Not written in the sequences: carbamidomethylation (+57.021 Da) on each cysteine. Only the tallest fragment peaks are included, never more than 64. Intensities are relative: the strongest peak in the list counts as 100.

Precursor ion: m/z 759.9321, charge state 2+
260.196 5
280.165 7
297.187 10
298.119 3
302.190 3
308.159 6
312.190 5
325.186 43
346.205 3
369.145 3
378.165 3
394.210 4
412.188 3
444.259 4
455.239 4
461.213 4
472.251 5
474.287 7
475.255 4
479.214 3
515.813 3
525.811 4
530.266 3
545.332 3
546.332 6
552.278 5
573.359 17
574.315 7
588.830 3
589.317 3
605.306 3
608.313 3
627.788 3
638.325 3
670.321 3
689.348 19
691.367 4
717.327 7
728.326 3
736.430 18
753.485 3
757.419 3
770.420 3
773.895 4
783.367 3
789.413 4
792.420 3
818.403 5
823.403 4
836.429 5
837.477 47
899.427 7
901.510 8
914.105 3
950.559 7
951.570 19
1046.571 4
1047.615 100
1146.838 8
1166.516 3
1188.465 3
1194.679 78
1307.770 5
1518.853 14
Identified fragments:
260.20	y2 +IK
474.29	y4 +DV
573.36	y5 +V
736.43	y6 +Y
837.48	y7 +T
950.56	y8 +I
1047.62	y9 +P
1194.68	y10 +F
1307.77	y11 +I
325.19	b3 +(+26)-QGI
472.25	b4 +F
588.83	y10-H2O²⁺
589.32	y10-NH3²⁺
308.16	b3-NH3
552.28	b5-NH3
297.19	a3
444.26	a4
1518.85	precursor
312.19	internal PIT
378.17	internal YVD
475.26	internal PITY
479.21	internal TYVD
689.35	internal PITYVD
Best match: (+26)-QGIFPITYVDVIK - 80%

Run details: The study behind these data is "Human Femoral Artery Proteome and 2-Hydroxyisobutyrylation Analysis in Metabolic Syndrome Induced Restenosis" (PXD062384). The analysed material came from Homo sapiens. Enzyme used for proteolysis: trypsin. These spectra were measured on timsTOF Pro. Multiply charged fragments may be listed at their singly charged m/z, since the data were charge-deconvoluted.